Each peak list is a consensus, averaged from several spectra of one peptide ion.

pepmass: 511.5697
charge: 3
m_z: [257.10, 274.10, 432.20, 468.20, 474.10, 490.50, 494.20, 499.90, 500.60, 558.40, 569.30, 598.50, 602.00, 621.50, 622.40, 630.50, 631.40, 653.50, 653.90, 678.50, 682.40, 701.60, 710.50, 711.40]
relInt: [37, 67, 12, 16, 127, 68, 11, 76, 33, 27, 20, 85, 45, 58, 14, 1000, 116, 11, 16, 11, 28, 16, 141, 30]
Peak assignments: {"682.40": "y6", "558.40": "y10 2+", "602.00": "y11 2+", "630.50": "y12 2+", "710.50": "y13 2+", "274.10": "b2", "621.50": "y12-H2O 2+", "474.10": "y13 3+ or b9-H2O 2+"}
Interpretation: LC(+57.02)GSSM(+15.99)QALHDAAR - 99%
PTMs: carbamidomethylation on C2 and oxidation on M6 | Elemental formula: C60H101N21O22S2 | Matched intensity: 72% | From protein: 3-ketoacyl-CoA thiolase FadA (fadA, P21151) | Position in protein: 90-103 | Protein's organism: Escherichia coli

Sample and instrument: The sample derives from Escherichia coli. Frag. method: CID. Low-resolution MS/MS; allow 0.5 m/z on fragment masses.